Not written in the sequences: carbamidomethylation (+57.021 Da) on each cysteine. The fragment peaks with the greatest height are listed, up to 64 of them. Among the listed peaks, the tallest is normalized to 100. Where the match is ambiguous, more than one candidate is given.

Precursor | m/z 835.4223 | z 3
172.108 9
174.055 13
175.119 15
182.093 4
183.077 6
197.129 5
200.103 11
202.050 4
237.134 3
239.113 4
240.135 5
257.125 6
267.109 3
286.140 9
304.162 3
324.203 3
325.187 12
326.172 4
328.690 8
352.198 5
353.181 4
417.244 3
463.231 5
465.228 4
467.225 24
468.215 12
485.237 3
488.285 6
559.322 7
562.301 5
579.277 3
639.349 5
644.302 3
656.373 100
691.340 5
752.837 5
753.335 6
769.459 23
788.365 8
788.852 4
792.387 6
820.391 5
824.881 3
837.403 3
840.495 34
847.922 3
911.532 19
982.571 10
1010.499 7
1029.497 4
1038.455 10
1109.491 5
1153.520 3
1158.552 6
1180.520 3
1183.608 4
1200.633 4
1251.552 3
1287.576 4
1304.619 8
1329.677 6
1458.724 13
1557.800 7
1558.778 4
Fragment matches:
172.108: a2
175.119: y1
182.093: b2-H2O
183.077: b2-NH3
197.129: internal PV
200.103: b2
237.134: internal HV
239.113: b3-H2O
240.135: internal PAA
257.125: b3
267.109: internal EH
286.140: internal GLD
304.162: y2
326.172: internal LDP
328.690: y6++
352.198: b4-H2O
353.181: b4-NH3
417.244: y3
463.231: internal PVEH
465.228: b9-H2O++
467.225: b5-H2O
468.215: b5-NH3
485.237: b5
488.285: y4
559.322: y5
562.301: internal PVEHV
579.277: b11-H2O++
639.349: y6-NH3
644.302: b12-NH3++
656.373: y6
691.340: internal PVEHVE
752.837: b13-H2O++
753.335: b13-NH3++
769.459: y7
788.365: b14-H2O++
788.852: b14-NH3++
792.387: b8-H2O
840.495: y8
847.922: y15++
911.532: y9
982.571: y10
1029.497: b10-NH3
1158.552: b11-NH3
1183.608: y11-NH3
1200.633: y11
1287.576: b12-NH3
1304.619: b12
1329.677: y12
1458.724: y13
1557.800: y14
Suggested sequence: QAGLDPVEHVEEW[+31.9898]AAALPAALER - highly likely
PTMs: dioxidation on W13
Calculated monoisotopic mass: 2503.2343 Da
Precursor error: +4.3 ppm
Explained intensity: 85%
Bond coverage: 18 of 22
Observed mass: 2503.245 Da
Order not fixed by the main ion series: Q1-A2, L4-D5, P6-E8

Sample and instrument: Material from Streptomyces peucetius subsp. caesius was analysed. Enzymatic digestion was performed using trypsin. Fragmentation by HCD; spectra measured on Q Exactive HF.